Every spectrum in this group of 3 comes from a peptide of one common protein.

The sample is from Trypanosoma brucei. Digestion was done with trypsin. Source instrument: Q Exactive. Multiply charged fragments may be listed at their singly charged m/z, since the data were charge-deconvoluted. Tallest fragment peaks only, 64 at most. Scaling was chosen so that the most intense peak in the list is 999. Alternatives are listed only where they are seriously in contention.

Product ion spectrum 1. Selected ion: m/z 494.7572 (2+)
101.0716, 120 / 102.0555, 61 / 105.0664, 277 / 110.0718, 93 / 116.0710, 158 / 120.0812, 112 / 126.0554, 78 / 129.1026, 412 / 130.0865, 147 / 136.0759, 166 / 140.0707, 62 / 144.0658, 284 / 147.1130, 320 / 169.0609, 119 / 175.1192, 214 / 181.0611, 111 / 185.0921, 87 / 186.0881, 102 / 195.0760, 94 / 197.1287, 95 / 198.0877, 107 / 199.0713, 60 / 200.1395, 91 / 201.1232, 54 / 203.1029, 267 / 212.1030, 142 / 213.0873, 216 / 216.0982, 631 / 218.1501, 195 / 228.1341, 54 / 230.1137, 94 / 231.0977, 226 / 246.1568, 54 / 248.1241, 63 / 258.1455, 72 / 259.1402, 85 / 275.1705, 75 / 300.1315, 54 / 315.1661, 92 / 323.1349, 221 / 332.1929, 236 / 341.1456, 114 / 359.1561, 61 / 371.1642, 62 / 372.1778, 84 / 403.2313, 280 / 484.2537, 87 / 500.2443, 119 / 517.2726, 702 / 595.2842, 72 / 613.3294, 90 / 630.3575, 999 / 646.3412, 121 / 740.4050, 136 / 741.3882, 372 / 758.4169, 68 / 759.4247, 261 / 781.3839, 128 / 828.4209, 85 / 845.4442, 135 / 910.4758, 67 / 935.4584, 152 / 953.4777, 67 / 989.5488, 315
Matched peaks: 147.1130 = y1 +K, 218.1501 = y2 +A, 332.1929 = y3 +N, 403.2313 = y4 +A, 517.2726 = y5 +N, 259.1402 = y5++, 630.3575 = y6 +L, 758.4169 = y7 +Q, 845.4442 = y8 +S, 144.0658 = b1 +(+42.01)-T, 231.0977 = b2 +S, 359.1561 = b3 +Q, 129.1026 = y1-H2O, 130.0865 = y1-NH3, 200.1395 = y2-H2O, 201.1232 = y2-NH3, 315.1661 = y3-NH3, 500.2443 = y5-NH3, 613.3294 = y6-NH3, 741.3882 = y7-NH3, 828.4209 = y8-NH3, 213.0873 = b2-H2O, 341.1456 = b3-H2O, 116.0710 = a1, 203.1029 = a2, 186.0881 = NA internal, 198.0877 = SQ-H2O internal, 216.0982 = SQ internal, 228.1341 = LN internal, 300.1315 = NAN internal, 101.0716 = immonium Q
Proposed peptide: (+42.01)-TSQLNANAK (confidence 99%)

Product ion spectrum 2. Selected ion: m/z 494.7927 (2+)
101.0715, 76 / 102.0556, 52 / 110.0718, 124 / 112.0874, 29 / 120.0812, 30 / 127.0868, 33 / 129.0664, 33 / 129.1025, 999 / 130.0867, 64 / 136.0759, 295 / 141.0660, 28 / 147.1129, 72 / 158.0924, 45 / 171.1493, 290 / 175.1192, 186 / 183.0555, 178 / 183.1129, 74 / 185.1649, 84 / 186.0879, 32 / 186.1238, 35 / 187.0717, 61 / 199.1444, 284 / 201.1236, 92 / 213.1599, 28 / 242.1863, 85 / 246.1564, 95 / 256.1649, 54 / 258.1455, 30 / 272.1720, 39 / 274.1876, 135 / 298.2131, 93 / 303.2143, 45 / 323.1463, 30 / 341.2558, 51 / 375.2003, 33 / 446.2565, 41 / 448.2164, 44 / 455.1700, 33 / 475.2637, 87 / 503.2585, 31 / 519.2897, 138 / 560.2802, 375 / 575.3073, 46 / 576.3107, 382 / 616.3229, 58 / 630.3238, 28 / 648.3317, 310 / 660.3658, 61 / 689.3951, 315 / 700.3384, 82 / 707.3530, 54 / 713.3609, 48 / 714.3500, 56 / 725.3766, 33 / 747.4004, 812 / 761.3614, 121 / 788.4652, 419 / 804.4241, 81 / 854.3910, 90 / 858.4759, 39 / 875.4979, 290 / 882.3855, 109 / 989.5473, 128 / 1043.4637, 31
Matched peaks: 175.1192 = y1 +R, 519.2897 = y5, 648.3317 = y6 +E, 747.4004 = y7 +V, 875.4979 = y8 +K, 242.1863 = b2 +IK, 341.2558 = b3 +V, 158.0924 = y1-NH3, 630.3238 = y6-H2O, 858.4759 = y8-NH3, 258.1455 = TVG internal, 102.0556 = immonium E, 112.0874 = immonium R-NH3
Proposed peptide: IKVESTVGR (confidence 99%)

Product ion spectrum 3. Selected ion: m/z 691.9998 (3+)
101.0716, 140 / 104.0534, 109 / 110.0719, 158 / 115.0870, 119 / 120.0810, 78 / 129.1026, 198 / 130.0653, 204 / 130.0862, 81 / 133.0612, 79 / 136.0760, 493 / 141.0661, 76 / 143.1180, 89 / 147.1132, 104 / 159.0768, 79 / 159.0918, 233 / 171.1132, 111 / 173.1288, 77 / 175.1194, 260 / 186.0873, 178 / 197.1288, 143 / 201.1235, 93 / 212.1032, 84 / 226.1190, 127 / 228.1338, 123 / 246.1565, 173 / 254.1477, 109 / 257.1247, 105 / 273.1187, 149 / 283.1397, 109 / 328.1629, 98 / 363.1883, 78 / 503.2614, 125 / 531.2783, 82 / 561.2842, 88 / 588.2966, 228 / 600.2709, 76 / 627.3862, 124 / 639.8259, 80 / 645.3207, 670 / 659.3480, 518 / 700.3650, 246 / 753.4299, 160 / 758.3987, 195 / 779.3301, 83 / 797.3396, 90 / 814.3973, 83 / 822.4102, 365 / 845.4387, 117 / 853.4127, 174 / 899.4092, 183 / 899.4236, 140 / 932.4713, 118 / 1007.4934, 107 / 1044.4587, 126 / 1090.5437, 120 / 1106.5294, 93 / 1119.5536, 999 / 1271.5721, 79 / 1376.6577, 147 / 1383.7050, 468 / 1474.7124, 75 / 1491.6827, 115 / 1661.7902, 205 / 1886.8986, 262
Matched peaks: 147.1132 = y1 +K, 363.1883 = y3 +SE, 531.2783 = y5 +PA, 588.2966 = y6 +G, 645.3207 = y7 +G, 758.3987 = y8 +L, 845.4387 = y9 +S, 932.4713 = y10 +S, 1090.5437 = y12 +SA, 1474.7124 = y16, 186.0873 = b3 +GGA, 257.1247 = b4 +A, 328.1629 = b5 +A, 600.2709 = b8 +SGQ, 853.4127 = b11 +PGV, 129.1026 = y1-H2O, 130.0862 = y1-NH3, 212.1032 = GGP internal, 226.1190 = GPA internal, 228.1338 = LGG internal, 254.1477 = PGV internal, 273.1187 = SGQ internal, 283.1397 = GQP internal, 101.0716 = immonium Q, 104.0534 = immonium M
Proposed peptide: GGAAASGQPGVMSASSLGGPASEK (confidence 99%)

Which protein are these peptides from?
Uncharacterized protein (Tb09.160.1310, Q38FQ5).

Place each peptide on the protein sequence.
TSQLNANAK (2-10), IKVESTVGR (504-512), GGAAASGQPGVMSASSLGGPASEK (518-541).

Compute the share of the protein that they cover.
42 out of 606 residues (7%).